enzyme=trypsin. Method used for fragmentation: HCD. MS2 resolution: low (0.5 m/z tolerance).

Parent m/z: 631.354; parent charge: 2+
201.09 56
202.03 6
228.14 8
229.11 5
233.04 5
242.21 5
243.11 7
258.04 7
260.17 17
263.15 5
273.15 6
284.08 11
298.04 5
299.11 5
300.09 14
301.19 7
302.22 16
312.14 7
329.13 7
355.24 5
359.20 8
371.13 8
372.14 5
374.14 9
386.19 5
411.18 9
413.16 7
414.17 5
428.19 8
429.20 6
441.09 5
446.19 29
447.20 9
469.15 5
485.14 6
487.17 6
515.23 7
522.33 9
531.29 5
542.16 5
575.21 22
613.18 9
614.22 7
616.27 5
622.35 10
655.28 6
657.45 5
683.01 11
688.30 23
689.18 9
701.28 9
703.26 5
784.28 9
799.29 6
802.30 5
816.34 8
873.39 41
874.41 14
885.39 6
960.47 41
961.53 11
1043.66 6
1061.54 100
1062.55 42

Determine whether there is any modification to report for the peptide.
The answer is no.

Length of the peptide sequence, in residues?
12 residues long.

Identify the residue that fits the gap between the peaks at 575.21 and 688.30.
The gap amounts to 113.09; the matching residue is leucine or isoleucine (L/I) at residue mass 113.08.

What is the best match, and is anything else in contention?
TVTSGQLESVIK, very high, 99%

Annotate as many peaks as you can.
y_2 +IK	260.17
y_3 +V	359.20
y_5 +ES	575.21
y_6 +L	688.30
y_8 +GQ	873.39
y_9 +S	960.47
y_10 +T	1061.54
y_10++	531.29
b_2 +TV	201.09
b_3 +T	302.22
y_2-H2O	242.21
y_2-NH3	243.11
y_10-H2O++	522.33
b_3-H2O	284.08
b_4-H2O	371.13
b_8-NH3	799.29
b_9-H2O	885.39
b_5-H2O or y_4-H2O	428.19
b_5 or y_4	446.19
b_8 or y_7	816.34
parent-H2O++	622.35
y_6 13C	689.18
y_8 13C	874.41
y_9 13C	961.53
y_10 13C	1062.55

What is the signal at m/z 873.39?
The peak at m/z 873.39 is the ion y_8, which here means the last 8 residues (GQLESVIK), charge 1+.

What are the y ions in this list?
y2, y3, y5, y6, y8, y9 and y10.

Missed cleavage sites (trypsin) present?
Count: 0.

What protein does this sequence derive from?
Phenylalanine--tRNA ligase beta subunit (pheT, P17922), residues 726 to 737.